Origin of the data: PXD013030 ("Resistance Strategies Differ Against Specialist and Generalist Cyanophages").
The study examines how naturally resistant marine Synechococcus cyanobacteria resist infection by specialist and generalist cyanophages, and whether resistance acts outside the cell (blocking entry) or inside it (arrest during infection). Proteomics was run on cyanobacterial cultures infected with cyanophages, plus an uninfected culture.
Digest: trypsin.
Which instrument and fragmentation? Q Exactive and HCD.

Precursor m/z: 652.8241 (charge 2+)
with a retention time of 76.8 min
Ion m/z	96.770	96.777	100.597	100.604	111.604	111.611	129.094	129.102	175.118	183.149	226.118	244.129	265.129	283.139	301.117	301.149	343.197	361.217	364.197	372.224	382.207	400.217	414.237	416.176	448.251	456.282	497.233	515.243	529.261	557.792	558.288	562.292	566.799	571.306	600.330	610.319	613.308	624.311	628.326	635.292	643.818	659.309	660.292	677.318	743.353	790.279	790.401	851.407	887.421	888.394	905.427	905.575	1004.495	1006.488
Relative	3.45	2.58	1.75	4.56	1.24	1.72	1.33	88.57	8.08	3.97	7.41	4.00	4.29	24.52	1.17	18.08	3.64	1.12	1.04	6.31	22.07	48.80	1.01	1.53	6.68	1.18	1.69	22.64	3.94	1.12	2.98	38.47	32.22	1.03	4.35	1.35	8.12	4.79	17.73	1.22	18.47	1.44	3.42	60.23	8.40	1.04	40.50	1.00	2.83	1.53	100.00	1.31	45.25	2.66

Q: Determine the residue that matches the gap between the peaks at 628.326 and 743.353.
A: The difference is 115.027, which corresponds to asparagine (N) with deamidation, residue mass 115.027.

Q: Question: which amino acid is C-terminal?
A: R (arginine).

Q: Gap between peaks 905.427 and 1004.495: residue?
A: Observed difference: 99.068. Matching residue: valine (V). Residue mass: 99.068.

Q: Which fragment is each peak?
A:
mz,ion
175.118,y1 +R
361.217,y3 +SV
448.251,y4 +S
562.292,y5 +N
677.318,y6 +N[Deamidated]
790.401,y7 +L
905.427,y8 +D
1004.495,y9 +V
566.799,y10^2 +K
624.311,y11^2 +D
301.149,b3 +GDK
400.217,b4 +V
515.243,b5 +D
628.326,b6 +L
743.353,b7 +N[Deamidated]
659.309,y6-H2O
660.292,y6-NH3
887.421,y8-H2O
888.394,y8-NH3
557.792,y10-H2O^2
558.288,y10-NH3^2
283.139,b3-H2O
382.207,b4-H2O
497.233,b5-H2O
610.319,b6-H2O
372.224,a4
600.330,a6
643.818,parent-H2O^2
244.129,internal DK
343.197,internal DKV
456.282,internal KVDL

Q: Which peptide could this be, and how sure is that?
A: GDKVDLN[Deamidated]NSSVR
ID confidence: secure, 99%
Runners-up: none in contention

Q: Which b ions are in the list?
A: b3, b4, b5, b6 and b7.

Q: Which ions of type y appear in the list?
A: y1, y3, y4, y5, y6, y7, y8, y9, y10 and y11.